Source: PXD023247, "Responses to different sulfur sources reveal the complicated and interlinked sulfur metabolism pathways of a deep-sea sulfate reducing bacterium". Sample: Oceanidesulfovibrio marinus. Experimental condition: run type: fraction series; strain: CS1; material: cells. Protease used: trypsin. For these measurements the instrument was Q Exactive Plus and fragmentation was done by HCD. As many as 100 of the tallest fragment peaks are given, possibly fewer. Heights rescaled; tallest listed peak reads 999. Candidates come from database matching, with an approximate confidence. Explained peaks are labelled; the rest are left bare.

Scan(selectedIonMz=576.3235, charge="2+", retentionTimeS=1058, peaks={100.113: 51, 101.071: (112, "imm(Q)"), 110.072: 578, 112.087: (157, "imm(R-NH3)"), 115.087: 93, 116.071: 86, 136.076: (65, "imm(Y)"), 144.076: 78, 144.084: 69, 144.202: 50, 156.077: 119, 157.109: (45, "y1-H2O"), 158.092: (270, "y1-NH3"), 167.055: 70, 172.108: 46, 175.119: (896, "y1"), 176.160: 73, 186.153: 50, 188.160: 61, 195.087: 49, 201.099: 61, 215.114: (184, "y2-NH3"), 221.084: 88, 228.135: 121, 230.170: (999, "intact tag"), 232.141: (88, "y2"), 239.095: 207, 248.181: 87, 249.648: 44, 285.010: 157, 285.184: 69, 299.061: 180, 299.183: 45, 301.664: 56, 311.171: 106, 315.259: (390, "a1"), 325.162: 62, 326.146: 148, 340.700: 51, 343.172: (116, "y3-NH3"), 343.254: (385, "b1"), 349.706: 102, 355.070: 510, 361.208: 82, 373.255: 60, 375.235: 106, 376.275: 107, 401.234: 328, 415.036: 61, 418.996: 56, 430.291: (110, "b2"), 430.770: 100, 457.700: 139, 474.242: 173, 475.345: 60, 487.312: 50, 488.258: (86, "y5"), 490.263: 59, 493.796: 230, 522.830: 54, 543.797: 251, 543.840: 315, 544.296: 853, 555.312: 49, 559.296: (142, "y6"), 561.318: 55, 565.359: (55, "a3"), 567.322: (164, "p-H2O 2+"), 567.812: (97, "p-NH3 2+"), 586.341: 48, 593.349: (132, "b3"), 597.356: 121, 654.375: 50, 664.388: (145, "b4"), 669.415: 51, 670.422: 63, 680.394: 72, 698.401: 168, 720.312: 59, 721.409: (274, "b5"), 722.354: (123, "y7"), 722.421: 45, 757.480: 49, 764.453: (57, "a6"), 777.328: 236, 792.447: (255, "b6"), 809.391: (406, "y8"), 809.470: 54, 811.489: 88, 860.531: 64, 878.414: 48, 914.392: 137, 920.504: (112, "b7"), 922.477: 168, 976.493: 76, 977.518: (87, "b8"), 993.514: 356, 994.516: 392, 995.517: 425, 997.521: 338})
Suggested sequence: (+229.16)-LSYAGAQGR
Assignment confidence: very strong
Next best: none
Formula: C47[13C]4H83N14[15N]O15
Monoisotopic mass: 1150.6298 Da
Error: +2.3 ppm
Backbone bonds with an ion: 8 of 8
Protein match: Glutamate-1-semialdehyde 2,1-aminomutase (hemL, A0A6P1ZE28)
Location: 245-253
Neutral mass: 1150.632 Da
Residues the ladder does not order: none